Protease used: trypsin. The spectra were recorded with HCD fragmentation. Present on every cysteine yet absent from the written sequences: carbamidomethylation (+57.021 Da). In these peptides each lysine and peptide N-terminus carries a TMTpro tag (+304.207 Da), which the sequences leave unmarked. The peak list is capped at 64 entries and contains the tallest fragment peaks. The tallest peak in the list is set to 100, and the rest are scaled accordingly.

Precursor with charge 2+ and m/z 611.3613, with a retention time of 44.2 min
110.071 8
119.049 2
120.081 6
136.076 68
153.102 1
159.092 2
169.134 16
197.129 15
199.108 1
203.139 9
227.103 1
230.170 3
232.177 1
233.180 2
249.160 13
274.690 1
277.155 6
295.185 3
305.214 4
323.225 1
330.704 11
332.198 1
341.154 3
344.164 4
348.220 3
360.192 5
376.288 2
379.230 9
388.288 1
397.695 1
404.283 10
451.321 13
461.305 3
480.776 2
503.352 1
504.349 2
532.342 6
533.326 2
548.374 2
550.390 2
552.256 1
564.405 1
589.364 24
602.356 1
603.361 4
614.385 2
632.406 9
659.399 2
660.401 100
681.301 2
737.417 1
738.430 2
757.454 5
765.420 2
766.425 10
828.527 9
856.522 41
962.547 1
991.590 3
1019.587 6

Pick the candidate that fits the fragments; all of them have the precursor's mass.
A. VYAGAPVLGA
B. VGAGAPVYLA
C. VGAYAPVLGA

Option B, VGAGAPVYLA.

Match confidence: very strong
Assignments:
136.076 → Imm-Y
169.134 → internal-PV-CO
197.129 → internal-PV
203.139 → y2
249.160 → internal-YL-CO
277.155 → internal-YL
305.214 → intact tag
360.192 → internal-PVY
376.288 → a1
404.283 → b1
461.305 → b2
504.349 → a3
532.342 → b3
589.364 → b4
602.356 → parent-H2O++
632.406 → a5
660.401 → b5
757.454 → b6
828.527 → a7
856.522 → b7
991.590 → a8
1019.587 → b8